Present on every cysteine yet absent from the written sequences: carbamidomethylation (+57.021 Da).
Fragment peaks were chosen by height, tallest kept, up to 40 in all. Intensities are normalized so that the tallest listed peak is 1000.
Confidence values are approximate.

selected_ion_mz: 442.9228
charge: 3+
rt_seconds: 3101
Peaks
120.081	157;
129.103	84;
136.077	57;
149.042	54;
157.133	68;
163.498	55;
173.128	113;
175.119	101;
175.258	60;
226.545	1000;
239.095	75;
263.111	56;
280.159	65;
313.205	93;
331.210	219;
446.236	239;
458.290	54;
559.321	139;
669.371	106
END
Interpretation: LYHALAVIDGVR
Chance of being right: 0.90
Other contenders: none close
Modifications: none; Elemental formula: C61H99N17O16; Explained intensity: 31%; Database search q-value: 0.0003; Residues the ladder does not order: L1-A6, G10-V11
Assigned peaks: 136.08 Imm-Y | 175.12 y(1) | 331.21 y(3) | 446.24 y(4) | 559.32 y(5) | 669.37 b(6)

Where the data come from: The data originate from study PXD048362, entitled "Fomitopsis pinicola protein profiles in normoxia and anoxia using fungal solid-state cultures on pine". The biological material was derived from Fomitopsis pinicola. The enzyme used for digestion was trypsin. The measurements were made on Orbitrap Exploris 480.